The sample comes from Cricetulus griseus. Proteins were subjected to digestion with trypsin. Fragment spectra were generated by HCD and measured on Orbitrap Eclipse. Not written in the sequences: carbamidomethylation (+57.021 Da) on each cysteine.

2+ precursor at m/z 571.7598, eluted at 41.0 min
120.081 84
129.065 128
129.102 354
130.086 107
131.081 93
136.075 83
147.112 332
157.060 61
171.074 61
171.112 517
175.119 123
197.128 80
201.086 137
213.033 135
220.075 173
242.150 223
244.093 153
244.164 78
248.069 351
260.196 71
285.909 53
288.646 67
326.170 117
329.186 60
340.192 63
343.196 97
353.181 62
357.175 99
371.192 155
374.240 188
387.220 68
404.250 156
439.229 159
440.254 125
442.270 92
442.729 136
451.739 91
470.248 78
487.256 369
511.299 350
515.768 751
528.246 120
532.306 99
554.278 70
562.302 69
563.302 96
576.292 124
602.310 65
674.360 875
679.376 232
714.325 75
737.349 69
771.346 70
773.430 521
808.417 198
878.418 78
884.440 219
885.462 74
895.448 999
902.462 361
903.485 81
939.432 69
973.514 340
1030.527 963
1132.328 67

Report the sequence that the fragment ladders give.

The precursor has m/z 571.7598 and charge 2+, which gives a neutral mass of 1141.505 Da.

The y series is read from the C-terminus and starts from water plus a proton (19.018):
y1 147.112: +128.094 = K
y2 260.196: +113.084 = L/I
y4 404.250: +144.054 = maybe G + S; order not shown
y5 532.306: +128.056 = Q
y6 679.376: +147.070 = F
y7 808.417: +129.041 = E
y8 895.448: +87.031 = S
Step from the final y ion to the whole peptide (MH+): 247.06 = maybe C(+57.02) + S; order not shown

These singly charged ions give only part of the sequence: <247.06>SEFQ<144.054>LK. Each L may be isoleucine.

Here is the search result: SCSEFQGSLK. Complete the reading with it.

Gap 247.06 -> SC(+57.02) (247.063)
Gap 144.054 -> GS (144.053)
Peptide mass: 1141.507 Da (calculated).

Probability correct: 99%
Peak labels: Imm-F at 120.081 | y1-18 at 129.102 | y1-17 at 130.086 | y1 at 147.112 | a2 at 220.075 | b2 at 248.069 | y2 at 260.196 | y6^2 at 340.192 | y4-17 at 387.220 | y4 at 404.250 | y9^2 at 528.246 | y5 at 532.306 | y6 at 679.376 | y7 at 808.417 | y8-17 at 878.418 | y8 at 895.448
Looks chimeric with: IGAEVYHNLK, charge 2, m/z 572.31; its peaks: b2 at 171.112 | b3 at 242.150 | b4 at 371.192 | y3 at 374.240 | y4 at 511.299 | y5 at 674.360 | y6 at 773.430 | y9 at 1030.527